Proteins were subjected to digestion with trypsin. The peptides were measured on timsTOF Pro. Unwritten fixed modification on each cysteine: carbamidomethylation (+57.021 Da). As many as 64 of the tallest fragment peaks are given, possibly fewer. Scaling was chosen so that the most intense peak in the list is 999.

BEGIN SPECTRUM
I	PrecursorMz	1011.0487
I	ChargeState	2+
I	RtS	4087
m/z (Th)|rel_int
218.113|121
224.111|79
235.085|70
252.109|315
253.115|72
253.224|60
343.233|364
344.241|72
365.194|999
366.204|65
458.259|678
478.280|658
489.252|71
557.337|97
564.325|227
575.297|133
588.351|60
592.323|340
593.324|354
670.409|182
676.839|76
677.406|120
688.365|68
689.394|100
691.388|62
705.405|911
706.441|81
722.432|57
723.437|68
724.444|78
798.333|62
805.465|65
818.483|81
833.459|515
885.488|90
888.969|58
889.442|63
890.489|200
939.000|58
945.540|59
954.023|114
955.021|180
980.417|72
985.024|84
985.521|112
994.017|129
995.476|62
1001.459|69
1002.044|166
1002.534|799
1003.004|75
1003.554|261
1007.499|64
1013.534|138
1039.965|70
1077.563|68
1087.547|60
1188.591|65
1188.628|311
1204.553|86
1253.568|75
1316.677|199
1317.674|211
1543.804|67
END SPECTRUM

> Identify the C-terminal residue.
Lysine, written K.

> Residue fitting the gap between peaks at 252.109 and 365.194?
With a residue mass of 113.084, leucine or isoleucine (L/I) matches the gap of 113.085.

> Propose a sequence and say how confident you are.
NHILNLQGGEQFLVDPVK, 99%

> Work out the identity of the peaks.
224.111 (a2) | 235.085 (b2-NH3) | 252.109 (b2) | 343.233 (y3) | 365.194 (b3) | 458.259 (y4) | 478.280 (b4) | 557.337 (y5) | 564.325 (a5) | 575.297 (b5-NH3) | 592.323 (b5) | 670.409 (y6) | 677.406 (a6) | 688.365 (b6-NH3) | 705.405 (b6) | 805.465 (a7) | 833.459 (b7) | 885.488 (y16²⁺) | 890.489 (b8) | 945.540 (y8) | 954.023 (y17²⁺) | 1002.044 (prec-H2O²⁺) | 1002.534 (prec-NH3²⁺) | 1188.628 (y11) | 1316.677 (y12) | 1317.674 (y12+i) | 1543.804 (y14)